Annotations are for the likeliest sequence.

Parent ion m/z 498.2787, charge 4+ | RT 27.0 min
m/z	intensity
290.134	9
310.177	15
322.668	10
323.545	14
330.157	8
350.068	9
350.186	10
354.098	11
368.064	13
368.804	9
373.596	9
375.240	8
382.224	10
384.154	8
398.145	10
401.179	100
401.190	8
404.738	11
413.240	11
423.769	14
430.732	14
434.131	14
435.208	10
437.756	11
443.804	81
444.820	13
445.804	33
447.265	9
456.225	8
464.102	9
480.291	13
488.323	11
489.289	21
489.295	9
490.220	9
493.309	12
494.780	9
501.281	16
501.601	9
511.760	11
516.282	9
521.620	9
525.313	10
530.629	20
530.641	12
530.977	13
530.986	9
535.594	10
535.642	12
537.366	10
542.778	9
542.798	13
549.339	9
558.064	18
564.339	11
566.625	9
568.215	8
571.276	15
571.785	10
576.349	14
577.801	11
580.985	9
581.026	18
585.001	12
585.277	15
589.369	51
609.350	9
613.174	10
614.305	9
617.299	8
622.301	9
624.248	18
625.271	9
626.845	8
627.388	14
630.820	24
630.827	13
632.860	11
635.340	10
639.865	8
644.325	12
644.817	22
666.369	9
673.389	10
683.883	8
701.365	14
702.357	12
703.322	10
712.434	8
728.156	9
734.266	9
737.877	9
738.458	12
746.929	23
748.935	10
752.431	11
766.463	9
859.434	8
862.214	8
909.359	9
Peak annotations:
375.240  y3+
384.154  b3-NH3+
401.179  b3+
488.323  y4+
501.601  b12+++
530.641  y13+++
530.977  y13+++ isotope
571.276  b9++
589.369  y5+
644.817  b10++
701.365  b11++
746.929  y12++
Best hit: REDPKTREEFLTLIRS - 90%
Mass error: +10.7 ppm
Cleavages seen: 7 of 15
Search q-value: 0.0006
Protein: GTP cyclohydrolase 1 (Gch1, Q05915)
Precursor neutral mass: 1989.086 Da
Order not fixed by the main ion series: R1-D3, K5-E9, I14-S16

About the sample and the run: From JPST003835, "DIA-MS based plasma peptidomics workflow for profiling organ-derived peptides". The biological material was derived from Mus musculus. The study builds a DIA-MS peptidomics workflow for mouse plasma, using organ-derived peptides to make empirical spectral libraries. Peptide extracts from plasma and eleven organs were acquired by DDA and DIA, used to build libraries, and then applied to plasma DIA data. Sample details: material: liver; extract: endogenous peptide extract. The peptides went into the measurement without being digested by a protease. Mass spectrometer: timsTOF HT.